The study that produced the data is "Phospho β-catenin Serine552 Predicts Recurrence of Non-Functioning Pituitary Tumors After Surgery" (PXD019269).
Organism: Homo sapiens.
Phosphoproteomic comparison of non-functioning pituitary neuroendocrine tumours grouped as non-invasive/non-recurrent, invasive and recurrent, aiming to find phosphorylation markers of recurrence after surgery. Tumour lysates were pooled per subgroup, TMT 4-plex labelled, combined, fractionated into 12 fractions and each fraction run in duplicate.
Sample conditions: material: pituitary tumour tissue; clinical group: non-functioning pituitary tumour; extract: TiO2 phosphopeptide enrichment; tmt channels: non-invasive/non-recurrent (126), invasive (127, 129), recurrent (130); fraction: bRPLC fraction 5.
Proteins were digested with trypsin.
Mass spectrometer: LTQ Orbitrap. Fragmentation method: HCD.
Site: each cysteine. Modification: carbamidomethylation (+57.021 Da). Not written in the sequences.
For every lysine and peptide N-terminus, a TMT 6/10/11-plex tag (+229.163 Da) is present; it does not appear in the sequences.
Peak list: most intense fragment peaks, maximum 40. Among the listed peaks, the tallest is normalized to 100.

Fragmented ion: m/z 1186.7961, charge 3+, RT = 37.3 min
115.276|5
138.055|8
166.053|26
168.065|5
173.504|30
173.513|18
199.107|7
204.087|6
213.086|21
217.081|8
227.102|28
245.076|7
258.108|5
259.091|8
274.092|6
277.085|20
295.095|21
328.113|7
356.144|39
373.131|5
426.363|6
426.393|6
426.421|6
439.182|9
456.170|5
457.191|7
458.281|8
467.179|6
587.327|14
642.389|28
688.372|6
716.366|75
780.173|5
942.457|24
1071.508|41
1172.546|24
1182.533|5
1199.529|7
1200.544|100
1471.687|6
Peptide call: VEEEPEEEPEETAEDTTEDTEQDEDEEM[Oxidation]
Confidence in the match: 90%
PTMs: oxidation on M28; Precursor mass error: -1.9 ppm; Share of listed intensity explained: 71%; Protein match: Endoplasmin (HSP90B1, P14625); Location: 755-782; Neutral mass: 3557.366 Da; Order not shown by the fragments: V1-E2, P5-E6, P9-E26
Labelled peaks: 166.053 = y1, 199.107 = EP-CO internal, 217.081 = DT internal, 227.102 = EP internal, 245.076 = ED internal, 258.108 = EQ internal, 259.091 = EE internal, 277.085 = y2-H2O, 295.095 = y2, 356.144 = EEP internal, 457.191 = PEET internal, 458.281 = b2, 587.327 = b3, 688.372 = a4, 716.366 = b4, 942.457 = b6, 1071.508 = b7, 1172.546 = a8, 1182.533 = b8-H2O, 1200.544 = b8